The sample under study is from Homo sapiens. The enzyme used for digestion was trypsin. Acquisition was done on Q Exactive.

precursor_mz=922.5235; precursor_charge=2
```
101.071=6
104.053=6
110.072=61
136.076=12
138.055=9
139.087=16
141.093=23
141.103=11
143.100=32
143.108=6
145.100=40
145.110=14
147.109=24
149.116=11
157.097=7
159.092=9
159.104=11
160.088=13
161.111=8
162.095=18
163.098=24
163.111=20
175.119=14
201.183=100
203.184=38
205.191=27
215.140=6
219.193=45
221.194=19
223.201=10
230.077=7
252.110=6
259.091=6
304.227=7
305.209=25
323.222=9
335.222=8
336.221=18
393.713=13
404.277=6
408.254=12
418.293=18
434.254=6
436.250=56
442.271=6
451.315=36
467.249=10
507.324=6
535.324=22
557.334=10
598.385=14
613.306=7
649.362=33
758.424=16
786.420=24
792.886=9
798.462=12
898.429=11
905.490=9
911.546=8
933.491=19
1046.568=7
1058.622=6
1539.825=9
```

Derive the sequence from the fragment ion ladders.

With a charge of 2+, the precursor at m/z 922.5235 amounts to 1843.032 Da as a neutral molecule.

y ladder, starting at 19.018 for water plus a proton, read from the C-terminus:
y1 451.315: +432.297 = K(+304.21)
y2 598.385: +147.070 = F
y4 798.462: +200.077 = a mass that would fit A + E
y5 911.546: +113.084 = L/I
y6 1058.622: +147.076 = F
The last y ion falls 785.42 short of MH+, which corresponds to a gap, left open

From a start of one proton (1.007), the b ions read from the N-terminal end:
b1 436.250: +435.243 = M with the terminal +304.21
b2 535.324: +99.074 = V
b3 649.362: +114.038 = N
b4 786.420: +137.058 = H
b5 933.491: +147.071 = F
b6 1046.568: +113.077 = L/I

These steps get as far as [iTRAQ8plex]-MVNHFL[200.077]FK[iTRAQ8plex], leaving the gaps open. Leu and Ile weigh the same, so both are written L.

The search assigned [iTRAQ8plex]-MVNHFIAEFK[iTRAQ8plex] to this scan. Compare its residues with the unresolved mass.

The gap of 200.077 is AE, calculated 200.080.
Whole peptide: calculated 1843.028 Da, measured 1843.032.

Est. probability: 99%
Peak identities: 104.053 (immonium M); 110.072 (immonium H); 305.209 (whole tag); 408.254 (a1); 436.250 (b1); 451.315 (y1); 467.249 (b5^2); 507.324 (a2); 535.324 (b2); 598.385 (y2); 649.362 (b3); 758.424 (a4); 786.420 (b4); 798.462 (y4); 905.490 (a5); 911.546 (y5); 933.491 (b5); 1046.568 (b6); 1058.622 (y6)